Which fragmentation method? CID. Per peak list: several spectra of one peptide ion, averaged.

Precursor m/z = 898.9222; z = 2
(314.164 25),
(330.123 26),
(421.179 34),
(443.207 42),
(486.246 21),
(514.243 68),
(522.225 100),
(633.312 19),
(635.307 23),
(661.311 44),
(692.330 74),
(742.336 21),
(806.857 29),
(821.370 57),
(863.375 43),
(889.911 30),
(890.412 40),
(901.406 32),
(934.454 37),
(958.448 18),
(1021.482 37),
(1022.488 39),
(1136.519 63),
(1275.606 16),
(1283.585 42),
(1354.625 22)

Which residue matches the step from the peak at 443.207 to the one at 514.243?
The residue mass of alanine (A) is 71.037, which matches the gap of 71.036.

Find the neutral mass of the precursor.
The m/z less the proton mass (1.00728), all multiplied by 2, is 1795.830 Da.

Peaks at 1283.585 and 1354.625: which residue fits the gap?
The gap comes to 71.040. The residue that fits is alanine (A), residue mass 71.037.

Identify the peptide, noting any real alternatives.
ALEEAFN[+0.9840]SLEGITC[+57.0215]NK
How sure: almost certain, 99%
Lower-ranked matches: none

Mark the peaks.
314.164,b3+
330.123,internal EEA
421.179,y3+
443.207,b4+
486.246,a5+
514.243,b5+
522.225,y4+
633.312,a6+
635.307,y5+
661.311,b6+
692.330,y6+
742.336,y13++
806.857,y14++
821.370,y7+
863.375,b8+
889.911,precursor-H2O++
890.412,precursor-NH3++
934.454,y8+
958.448,b9-H2O+
1021.482,y9+
1022.488,y9+ iso1
1136.519,y10+
1275.606,b12+
1283.585,y11+
1354.625,y12+

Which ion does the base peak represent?
The signal at m/z 522.225 corresponds to y4+, namely the last 4 residues (TCNK), charge 1+.

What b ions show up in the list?
b3, b4, b5, b6, b8 and b12.

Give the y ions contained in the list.
y3, y4, y5, y6, y7, y8, y9, y10, y11, y12, y13 and y14.

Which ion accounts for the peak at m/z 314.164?
The peak at m/z 314.164 comes from b3+, that is, the first 3 residues (ALE), charge 1+.